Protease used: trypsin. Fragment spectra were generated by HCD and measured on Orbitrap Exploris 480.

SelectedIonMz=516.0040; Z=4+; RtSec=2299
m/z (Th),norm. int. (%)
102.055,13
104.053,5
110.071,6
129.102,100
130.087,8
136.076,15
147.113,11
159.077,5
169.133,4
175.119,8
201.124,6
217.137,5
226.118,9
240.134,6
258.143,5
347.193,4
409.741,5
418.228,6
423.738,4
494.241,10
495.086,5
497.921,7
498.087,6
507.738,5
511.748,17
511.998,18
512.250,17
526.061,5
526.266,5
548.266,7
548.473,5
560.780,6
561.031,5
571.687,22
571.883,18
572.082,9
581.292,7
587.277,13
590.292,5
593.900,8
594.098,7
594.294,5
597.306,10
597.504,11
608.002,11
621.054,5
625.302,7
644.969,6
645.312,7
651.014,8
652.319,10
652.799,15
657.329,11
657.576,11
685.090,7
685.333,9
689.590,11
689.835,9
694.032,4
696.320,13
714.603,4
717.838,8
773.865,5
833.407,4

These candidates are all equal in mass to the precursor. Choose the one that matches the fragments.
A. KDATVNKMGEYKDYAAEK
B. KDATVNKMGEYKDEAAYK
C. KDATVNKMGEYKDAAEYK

Candidate A.

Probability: 99%
Fragment assignments:
m/z 129.102: y1-H2O
m/z 511.998: parent-NH3^4+i
m/z 512.250: parent-NH3^4+2i
m/z 511.748: parent-NH3^4
m/z 652.799: y11^2
m/z 136.076: Imm-Y
m/z 102.055: Imm-E
m/z 587.277: y10^2
m/z 696.320: y6
m/z 147.113: y1
m/z 494.241: y8^2
m/z 226.118: b2-H2O
m/z 130.087: y1-NH3
m/z 581.292: y5
m/z 644.969: y17^3
m/z 418.228: y4
m/z 258.143: b5^2
m/z 104.053: Imm-M
m/z 773.865: y13^2
m/z 347.193: y3